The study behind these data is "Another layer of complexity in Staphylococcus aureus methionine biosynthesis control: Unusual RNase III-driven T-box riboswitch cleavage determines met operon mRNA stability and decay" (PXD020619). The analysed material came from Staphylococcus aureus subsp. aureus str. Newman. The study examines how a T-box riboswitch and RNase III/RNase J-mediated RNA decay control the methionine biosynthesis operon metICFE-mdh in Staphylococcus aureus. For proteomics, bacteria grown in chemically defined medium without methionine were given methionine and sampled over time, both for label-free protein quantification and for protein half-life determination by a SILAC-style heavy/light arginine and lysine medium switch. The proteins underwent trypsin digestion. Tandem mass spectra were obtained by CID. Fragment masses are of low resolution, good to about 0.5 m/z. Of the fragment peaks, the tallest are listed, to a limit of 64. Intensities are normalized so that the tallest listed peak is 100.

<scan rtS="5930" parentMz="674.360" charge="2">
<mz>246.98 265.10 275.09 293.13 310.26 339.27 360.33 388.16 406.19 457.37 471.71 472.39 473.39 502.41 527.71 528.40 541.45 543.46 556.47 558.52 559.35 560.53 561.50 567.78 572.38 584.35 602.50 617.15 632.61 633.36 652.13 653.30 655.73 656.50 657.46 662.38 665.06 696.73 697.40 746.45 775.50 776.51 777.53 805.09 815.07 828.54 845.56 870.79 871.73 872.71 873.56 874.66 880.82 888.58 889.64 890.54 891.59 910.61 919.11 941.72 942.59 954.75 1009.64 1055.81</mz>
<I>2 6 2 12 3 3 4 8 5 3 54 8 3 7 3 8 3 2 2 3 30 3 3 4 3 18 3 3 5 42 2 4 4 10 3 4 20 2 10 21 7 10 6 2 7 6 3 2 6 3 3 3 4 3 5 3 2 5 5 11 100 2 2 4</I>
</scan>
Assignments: 339.27 is y3 +SPK(+8.01), 502.41 is y4 +Y, 633.36 is y5 +M, 746.45 is y6 +I, 845.56 is y7 +V, 942.59 is y8 +P, 471.71 is y8 2+, 528.40 is y9 2+ +I, 293.13 is b2 +EY, 406.19 is b3 +I, 602.50 is b5 +PV, 1009.64 is b8 +IMY, 275.09 is b2-H2O, 388.16 is b3-H2O, 584.35 is b5-H2O, 697.40 is b6-H2O, 265.10 is a2
Putative IDs:
- EYIPVIMYSPK(+8.01), very high, 99%
PTMs: a heavy SILAC label on K11
Formula: C58[13C]6H98N10[15N]2O17S
Monoisotopic mass: 1346.7036 Da
Bond coverage: 7 of 10
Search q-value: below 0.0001
Protein's organism: Staphylococcus aureus
Measured neutral mass: 1346.705 Da